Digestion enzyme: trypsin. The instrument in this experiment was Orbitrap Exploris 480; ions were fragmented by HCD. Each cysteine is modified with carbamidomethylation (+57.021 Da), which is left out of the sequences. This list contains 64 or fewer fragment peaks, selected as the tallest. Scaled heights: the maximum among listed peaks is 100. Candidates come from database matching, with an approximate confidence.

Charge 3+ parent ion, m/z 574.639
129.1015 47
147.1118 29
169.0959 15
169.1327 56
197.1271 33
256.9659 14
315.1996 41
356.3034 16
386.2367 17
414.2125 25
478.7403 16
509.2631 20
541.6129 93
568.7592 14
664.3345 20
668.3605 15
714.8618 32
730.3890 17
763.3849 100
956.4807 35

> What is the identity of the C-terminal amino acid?
Lysine [K].

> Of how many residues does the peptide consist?
Residues: 16.

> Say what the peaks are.
m/z 129.1015: y1-H2O
m/z 147.1118: y1
m/z 169.0959: int. AP
m/z 169.1327: a2
m/z 197.1271: b2
m/z 315.1996: y3
m/z 386.2367: y4
m/z 478.7403: y9(2+)
m/z 509.2631: y14(3+)
m/z 541.6129: y15(3+)
m/z 664.3345: y12(2+)
m/z 714.8618: y13(2+)
m/z 730.3890: y7
m/z 763.3849: y14(2+)
m/z 956.4807: y9

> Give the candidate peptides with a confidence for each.
1. VPPTGWKPEGWTAPAK: very high, 99%